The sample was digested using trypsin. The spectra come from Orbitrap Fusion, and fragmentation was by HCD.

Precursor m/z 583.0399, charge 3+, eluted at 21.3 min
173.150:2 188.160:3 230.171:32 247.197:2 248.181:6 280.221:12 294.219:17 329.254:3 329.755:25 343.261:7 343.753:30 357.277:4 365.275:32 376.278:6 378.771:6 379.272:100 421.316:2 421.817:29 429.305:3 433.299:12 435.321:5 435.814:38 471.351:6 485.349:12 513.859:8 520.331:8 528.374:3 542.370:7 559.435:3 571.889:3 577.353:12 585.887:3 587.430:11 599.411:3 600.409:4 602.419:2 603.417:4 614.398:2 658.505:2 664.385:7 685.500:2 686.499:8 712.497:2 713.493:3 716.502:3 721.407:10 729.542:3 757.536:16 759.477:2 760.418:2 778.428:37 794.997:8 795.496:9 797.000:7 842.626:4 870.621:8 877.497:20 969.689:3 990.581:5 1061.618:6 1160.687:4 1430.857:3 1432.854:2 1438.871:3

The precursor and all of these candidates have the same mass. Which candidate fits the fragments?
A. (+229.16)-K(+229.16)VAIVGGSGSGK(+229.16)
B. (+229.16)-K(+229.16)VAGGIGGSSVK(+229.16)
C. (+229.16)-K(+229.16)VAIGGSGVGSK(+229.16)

(+229.16)-K(+229.16)VAIVGGSGSGK(+229.16) (A). Compare the matched b and y ions: 25 for A, 10 for B and 15 for C.

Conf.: very high
Labelled peaks: 230.17 [intact tag] | 294.22 [b1++] | 343.75 [b2++] | 376.28 [y1] | 379.27 [b3++] | 433.30 [y2] | 435.81 [b4++] | 485.35 [b5++] | 513.86 [b6++] | 520.33 [y3] | 542.37 [b7++] | 559.44 [a1] | 577.35 [y4] | 585.89 [b8++] | 587.43 [b1] | 614.40 [b9++] | 658.51 [a2] | 664.39 [y5] | 686.50 [b2] | 721.41 [y6] | 729.54 [a3] | 757.54 [b3] | 760.42 [y7-H2O] | 778.43 [y7] | 842.63 [a4] | 870.62 [b4] | 877.50 [y8] | 969.69 [b5] | 990.58 [y9] | 1061.62 [y10] | 1160.69 [y11]